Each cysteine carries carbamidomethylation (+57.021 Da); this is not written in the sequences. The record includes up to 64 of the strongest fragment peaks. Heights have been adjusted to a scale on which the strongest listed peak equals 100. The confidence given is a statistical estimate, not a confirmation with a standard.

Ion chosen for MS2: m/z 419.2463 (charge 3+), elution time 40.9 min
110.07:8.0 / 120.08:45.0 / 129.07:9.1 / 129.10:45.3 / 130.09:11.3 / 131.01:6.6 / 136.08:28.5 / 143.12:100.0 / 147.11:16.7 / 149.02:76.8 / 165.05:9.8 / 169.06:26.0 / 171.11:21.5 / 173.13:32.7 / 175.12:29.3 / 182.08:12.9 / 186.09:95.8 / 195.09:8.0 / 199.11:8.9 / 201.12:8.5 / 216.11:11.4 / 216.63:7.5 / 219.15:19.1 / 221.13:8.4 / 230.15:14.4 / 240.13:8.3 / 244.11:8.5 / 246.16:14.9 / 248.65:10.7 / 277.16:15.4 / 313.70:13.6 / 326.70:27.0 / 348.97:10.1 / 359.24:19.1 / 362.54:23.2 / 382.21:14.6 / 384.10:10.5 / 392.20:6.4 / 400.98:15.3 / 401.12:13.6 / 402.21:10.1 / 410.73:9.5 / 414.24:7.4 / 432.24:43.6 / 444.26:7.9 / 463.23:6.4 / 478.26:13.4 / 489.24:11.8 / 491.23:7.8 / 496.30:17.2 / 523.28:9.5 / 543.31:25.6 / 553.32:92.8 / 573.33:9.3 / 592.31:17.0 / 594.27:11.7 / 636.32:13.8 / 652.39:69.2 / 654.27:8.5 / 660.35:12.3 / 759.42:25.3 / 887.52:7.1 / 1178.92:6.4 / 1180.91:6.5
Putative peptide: GIPTKVEVPSTK
Est. probability: 0.99
Calculated monoisotopic mass: 1254.7184 Da; Precursor error: -1.0 ppm; Matched intensity: 28%; Bond coverage: 6 of 11; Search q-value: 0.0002; Protein's organism: Phaffia rhodozyma
Interpreted peaks:
| m/z | ion |
|---|---|
| 147.11 | y1 |
| 432.24 | y4 |
| 216.63 | y4 2+ |
| 660.35 | y6 |
| 759.42 | y7 |
| 887.52 | y8 |
| 444.26 | y8 2+ |
| 543.31 | y10 2+ |
| 362.54 | y10 3+ |
| 171.11 | b2 |
| 129.10 | y1-H2O |
| 130.09 | y1-NH3 |
| 230.15 | y2-H2O |
| 414.24 | y4-H2O |
| 143.12 | a2 |

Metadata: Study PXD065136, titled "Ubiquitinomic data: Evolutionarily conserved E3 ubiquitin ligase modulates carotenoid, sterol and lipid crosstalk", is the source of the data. Taxon: Phaffia rhodozyma. Experimental condition: strain: CBS 6938; material: cells; time: 12 h culture; extract: K-ε-GG ubiquitin remnant peptide enrichment. The proteins had been digested by trypsin. Instrument = Q Exactive HF-X; fragmentation = HCD.